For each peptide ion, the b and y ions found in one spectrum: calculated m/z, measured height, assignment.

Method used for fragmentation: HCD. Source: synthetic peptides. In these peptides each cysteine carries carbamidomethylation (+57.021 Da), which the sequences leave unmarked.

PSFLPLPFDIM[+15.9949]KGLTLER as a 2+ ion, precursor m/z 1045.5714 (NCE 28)
	(175.119 0.11) <y1>
	(185.092 0.14) <b2>
	(332.160 1.00) <b3>
	(417.246 0.57) <y3>
	(445.245 0.73) <b4>
	(542.297 0.20) <b5>
	(655.381 0.29) <b6>
	(688.399 0.13) <y6>
	(718.384 0.25) <y12^2+>
	(823.453 0.30) <y14^2+>
	(1076.613 0.12) <y9>
	(1435.761 0.46) <y12>
	(1645.898 0.49) <y14>

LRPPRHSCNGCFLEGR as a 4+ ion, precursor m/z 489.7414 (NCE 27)
	(175.119 0.16) <y1>
	(232.140 0.22) <y2>
	(237.637 0.04) <y4^2+>
	(270.192 0.09) <b2>
	(311.171 0.05) <y5^2+>
	(361.183 0.81) <y3>
	(373.526 0.11) <b9^3+>
	(392.533 0.35) <b10^3+>
	(445.877 0.05) <b11^3+>
	(474.267 0.76) <y4>
	(559.785 0.14) <b9^2+>
	(588.296 0.48) <b10^2+>
	(621.336 0.45) <y5>
	(668.312 1.00) <b11^2+>
	(741.846 0.39) <b12^2+>
	(781.366 0.07) <y6>
	(795.357 0.83) <y13^2+>

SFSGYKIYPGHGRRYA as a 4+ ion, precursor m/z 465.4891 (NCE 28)
	(208.119 0.05) <y5^3+>
	(235.108 0.07) <b2>
	(305.163 0.02) <y8^3+>
	(311.675 0.01) <y5^2+>
	(322.140 0.01) <b3>
	(359.518 0.01) <y9^3+>
	(379.161 0.01) <b4>
	(380.204 0.01) <y6^2+>
	(408.715 0.01) <y7^2+>
	(409.219 0.01) <y3>
	(413.205 0.01) <b11^3+>
	(439.911 0.03) <y11^3+>
	(457.241 0.21) <y8^2+>
	(494.265 0.03) <y12^3+>
	(513.272 0.08) <y13^3+>
	(536.279 0.04) <b14^3+>
	(538.773 0.15) <y9^2+>
	(542.283 1.00) <y14^3+>
	(591.306 0.10) <y15^3+>
	(595.315 0.19) <y10^2+>
	(659.362 0.08) <y11^2+>
	(670.320 0.01) <b6>
	(740.894 0.01) <y12^2+>
	(769.405 0.01) <y13^2+>
	(783.404 0.01) <b7>
	(812.921 0.01) <y14^2+>

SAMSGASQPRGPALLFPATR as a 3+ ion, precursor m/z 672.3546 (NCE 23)
	(159.076 0.11) <b2>
	(222.632 0.01) <y4^2+>
	(290.117 0.09) <b3>
	(296.166 0.01) <y5^2+>
	(377.149 0.09) <b4>
	(434.170 0.02) <b5>
	(444.257 0.09) <y4>
	(493.295 0.01) <y9^2+>
	(505.208 0.05) <b6>
	(591.325 0.07) <y5>
	(592.240 0.02) <b7>
	(599.785 0.02) <b13^2+>
	(648.383 0.32) <y12^2+>
	(656.327 0.04) <b14^2+>
	(704.409 0.04) <y6>
	(712.412 0.10) <y13^2+>
	(720.298 0.06) <b8>
	(755.928 0.34) <y14^2+>
	(786.404 0.02) <b16^2+>
	(791.447 0.19) <y15^2+>
	(817.493 0.01) <y7>
	(819.957 0.59) <y16^2+>
	(863.473 1.00) <y17^2+>
	(928.994 0.30) <y18^2+>

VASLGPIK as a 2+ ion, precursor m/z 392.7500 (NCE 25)
	(147.113 0.04) <y1>
	(171.113 0.36) <b2>
	(258.145 0.05) <b3>
	(260.197 0.01) <y2>
	(264.181 0.01) <y5^2+>
	(307.697 0.01) <y6^2+>
	(357.250 0.05) <y3>
	(371.229 0.01) <b4>
	(414.271 0.20) <y4>
	(428.250 0.01) <b5>
	(525.303 0.01) <b6>
	(527.355 0.09) <y5>
	(614.387 1.00) <y6>
	(638.387 0.01) <b7>
	(685.424 0.54) <y7>

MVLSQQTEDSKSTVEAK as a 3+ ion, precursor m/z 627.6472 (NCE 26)
	(147.113 0.02) <y1>
	(218.150 0.05) <y2>
	(231.116 0.29) <b2>
	(344.200 0.05) <b3>
	(347.193 0.01) <y3>
	(425.237 0.02) <y8^2+>
	(431.232 0.01) <b4>
	(446.261 0.01) <y4>
	(482.751 0.01) <y9^2+>
	(547.272 0.01) <y10^2+>
	(559.291 0.01) <b5>
	(597.796 0.02) <y11^2+>
	(634.341 0.03) <y6>
	(661.825 0.06) <y12^2+>
	(667.816 0.01) <b12^2+>
	(687.349 0.01) <b6>
	(718.340 0.01) <b13^2+>
	(725.855 0.08) <y13^2+>
	(762.436 0.01) <y7>
	(767.875 0.01) <b14^2+>
	(769.371 0.46) <y14^2+>
	(825.913 1.00) <y15^2+>
	(832.396 0.01) <b15^2+>
	(849.468 0.02) <y8>
	(875.447 0.13) <y16^2+>
	(964.495 0.02) <y9>
	(1093.537 0.01) <y10>
	(1194.585 0.02) <y11>
	(1322.643 0.01) <y12>

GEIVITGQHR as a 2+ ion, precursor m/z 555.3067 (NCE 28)
	(175.119 0.21) <y1>
	(187.071 0.26) <b2>
	(300.155 0.60) <b3>
	(356.198 0.09) <y6^2+>
	(399.224 0.43) <b4>
	(405.733 0.36) <y7^2+>
	(462.275 0.27) <y8^2+>
	(497.258 0.39) <y4>
	(598.306 0.97) <y5>
	(711.390 1.00) <y6>
	(810.458 0.59) <y7>

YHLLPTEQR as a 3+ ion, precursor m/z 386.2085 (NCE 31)
	(175.119 0.19) <y1>
	(301.130 0.69) <b2>
	(303.178 0.50) <y2>
	(315.664 0.09) <y5^2+>
	(414.214 1.00) <b3>
	(432.220 0.34) <y3>
	(527.298 0.28) <b4>
	(533.268 0.29) <y4>
	(624.350 0.01) <b5>
	(630.321 0.08) <y5>
	(725.398 0.07) <b6>

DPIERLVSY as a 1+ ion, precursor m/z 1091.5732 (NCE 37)
	(182.081 0.01) <y1>
	(213.087 0.08) <b2>
	(326.171 0.08) <b3>
	(368.182 0.01) <y3>
	(455.214 0.06) <b4>
	(481.266 0.02) <y4>
	(611.315 0.05) <b5>
	(637.367 0.12) <y5>
	(724.399 0.01) <b6>
	(766.409 0.03) <y6>
	(823.467 0.01) <b7>
	(879.493 0.02) <y7>
	(910.499 0.02) <b8>
	(976.546 1.00) <y8>

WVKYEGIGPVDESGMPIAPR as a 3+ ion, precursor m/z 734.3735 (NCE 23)
	(175.119 0.01) <y1>
	(272.172 0.17) <y2>
	(277.176 0.37) <y5^2+>
	(286.155 0.10) <b2>
	(342.697 0.04) <y6^2+>
	(343.209 0.11) <y3>
	(456.293 0.03) <y4>
	(467.245 0.01) <b8^2+>
	(515.771 0.07) <b9^2+>
	(553.346 1.00) <y5>
	(565.306 0.04) <b10^2+>
	(577.313 0.01) <b4>
	(622.819 0.08) <b11^2+>
	(634.819 0.18) <y12^2+>
	(663.330 0.25) <y13^2+>
	(684.386 0.09) <y6>
	(687.340 0.10) <b12^2+>
	(706.356 0.07) <b5>
	(719.872 0.01) <y14^2+>
	(730.856 0.06) <b13^2+>
	(741.408 0.37) <y7>
	(748.382 0.04) <y15^2+>
	(759.367 0.05) <b14^2+>
	(763.377 0.04) <b6>
	(824.887 0.14) <b15^2+>
	(828.440 0.38) <y8>
	(873.414 0.01) <b16^2+>
	(876.461 0.24) <b7>
	(894.435 0.02) <y17^2+>
	(929.956 0.01) <b17^2+>
	(933.483 0.17) <b8>
	(957.482 0.14) <y9>
	(958.483 0.19) <y18^2+>
	(965.474 0.03) <b18^2+>
	(1072.509 0.26) <y10>
	(1129.604 0.06) <b10>
	(1171.578 0.02) <y11>
	(1244.631 0.01) <b11>
	(1648.768 0.04) <b15>